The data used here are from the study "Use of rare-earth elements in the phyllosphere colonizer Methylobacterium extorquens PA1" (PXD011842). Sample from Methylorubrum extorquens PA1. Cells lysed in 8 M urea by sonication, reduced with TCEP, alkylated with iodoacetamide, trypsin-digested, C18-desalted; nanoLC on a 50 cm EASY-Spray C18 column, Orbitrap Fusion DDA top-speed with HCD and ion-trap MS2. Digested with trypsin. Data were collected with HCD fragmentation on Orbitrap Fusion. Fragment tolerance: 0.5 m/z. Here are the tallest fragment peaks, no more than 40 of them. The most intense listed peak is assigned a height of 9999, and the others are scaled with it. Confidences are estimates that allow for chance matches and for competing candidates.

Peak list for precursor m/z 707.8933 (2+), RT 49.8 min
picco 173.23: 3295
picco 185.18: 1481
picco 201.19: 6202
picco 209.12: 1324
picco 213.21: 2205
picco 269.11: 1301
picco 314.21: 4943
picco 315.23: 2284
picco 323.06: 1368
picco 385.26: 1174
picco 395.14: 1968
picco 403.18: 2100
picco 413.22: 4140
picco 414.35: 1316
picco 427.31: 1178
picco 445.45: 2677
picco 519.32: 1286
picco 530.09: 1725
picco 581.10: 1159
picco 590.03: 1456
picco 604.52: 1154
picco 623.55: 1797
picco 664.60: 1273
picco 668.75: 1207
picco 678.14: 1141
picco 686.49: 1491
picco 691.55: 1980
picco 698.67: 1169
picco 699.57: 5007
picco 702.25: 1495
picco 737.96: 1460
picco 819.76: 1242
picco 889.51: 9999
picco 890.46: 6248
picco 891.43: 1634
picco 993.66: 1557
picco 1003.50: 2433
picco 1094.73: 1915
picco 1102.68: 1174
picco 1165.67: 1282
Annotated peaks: y8 (889.51) | y8^2+ (445.45) | b2 (201.19) | b3 (314.21) | b4 (413.22) | b6 (623.55) | a2 (173.23) | a4 (385.26) | b4 iso1 (414.35) | y8 iso1 (890.46)
Likeliest peptide: TVIVIPETQSAEK (90%)
PTMs: none | Chemical formula: C62H107N15O22 | Error: +0.4 ppm | Intensity explained: 46% | Order not fixed by the main ion series: T1-V2, E7-K13